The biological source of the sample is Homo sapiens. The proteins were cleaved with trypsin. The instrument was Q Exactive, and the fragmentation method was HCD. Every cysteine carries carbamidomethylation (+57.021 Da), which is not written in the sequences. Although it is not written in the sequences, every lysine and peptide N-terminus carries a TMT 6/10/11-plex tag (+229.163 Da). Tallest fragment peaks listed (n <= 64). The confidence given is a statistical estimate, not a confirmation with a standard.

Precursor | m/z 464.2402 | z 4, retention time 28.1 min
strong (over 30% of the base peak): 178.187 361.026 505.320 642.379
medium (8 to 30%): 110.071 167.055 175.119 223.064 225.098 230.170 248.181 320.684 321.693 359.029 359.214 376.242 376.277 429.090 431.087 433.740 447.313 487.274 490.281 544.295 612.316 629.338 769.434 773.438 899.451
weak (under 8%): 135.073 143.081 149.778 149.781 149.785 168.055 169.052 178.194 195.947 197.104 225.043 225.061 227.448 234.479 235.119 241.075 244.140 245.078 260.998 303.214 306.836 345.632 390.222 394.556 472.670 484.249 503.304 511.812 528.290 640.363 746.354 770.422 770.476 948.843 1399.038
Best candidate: EQGSDEISHHEK (confident, 99%)
Modifications: only the fixed ones
Chemical formula: C72[13C]8H126N20[15N]2O28
Theoretical neutral mass: 1852.9321 Da
Precursor error: -0.2 ppm
Share of listed intensity explained: 32%
Bond coverage: 11 of 11
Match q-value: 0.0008
Protein match: Caldesmon (CALD1, Q05682)
Location: 245-256
Organism: Homo sapiens
Order taken from the database: none
Peaks accounted for: immonium H = 110.07; tag ion = 230.17; y3++ = 321.69; b1 = 359.21; y1 = 376.28; y4++ = 390.22; y5++ = 433.74; b2 = 487.27; y6++ = 490.28; y2 = 505.32; b3 = 544.30; y8++ = 612.32; y3 = 642.38; b5 = 746.35